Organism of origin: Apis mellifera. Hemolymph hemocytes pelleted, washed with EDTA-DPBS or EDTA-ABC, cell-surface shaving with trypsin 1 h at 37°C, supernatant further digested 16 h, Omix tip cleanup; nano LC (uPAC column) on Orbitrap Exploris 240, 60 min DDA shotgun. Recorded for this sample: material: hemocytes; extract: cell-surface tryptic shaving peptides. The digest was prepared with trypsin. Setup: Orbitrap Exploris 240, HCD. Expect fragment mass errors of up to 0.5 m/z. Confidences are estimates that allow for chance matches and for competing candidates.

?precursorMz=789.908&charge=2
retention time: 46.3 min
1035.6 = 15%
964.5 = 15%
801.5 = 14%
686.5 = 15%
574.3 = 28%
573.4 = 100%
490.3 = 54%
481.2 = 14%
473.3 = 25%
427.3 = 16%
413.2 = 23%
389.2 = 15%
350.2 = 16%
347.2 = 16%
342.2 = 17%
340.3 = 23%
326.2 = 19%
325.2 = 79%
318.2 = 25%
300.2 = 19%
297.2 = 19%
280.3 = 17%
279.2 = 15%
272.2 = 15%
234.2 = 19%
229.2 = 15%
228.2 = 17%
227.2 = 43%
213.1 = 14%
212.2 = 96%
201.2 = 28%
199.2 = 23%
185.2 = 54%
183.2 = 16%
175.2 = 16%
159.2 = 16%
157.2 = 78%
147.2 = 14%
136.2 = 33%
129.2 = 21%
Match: AIIDMAYDIPEISK (high, 99%)
Chemical formula: C71H115N15O23S | Matched intensity: 41% | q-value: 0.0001 | Protein match: Probable chitinase 2 (LOC551344, A0A7M7MTN1) | Precursor neutral mass: 1577.801 Da | Residues the ladder does not order: A1-I2, I3-D4, P10-E11
Identified fragments:
m/z 129.2: y1-H2O
m/z 136.2: immonium Y
m/z 147.2: y1
m/z 157.2: a2
m/z 185.2: b2
m/z 234.2: y2
m/z 280.3: b3-H2O
m/z 347.2: y3
m/z 413.2: b4
m/z 573.4: y5
m/z 574.3: y5 13C
m/z 686.5: y6
m/z 801.5: y7
m/z 964.5: y8
m/z 1035.6: y9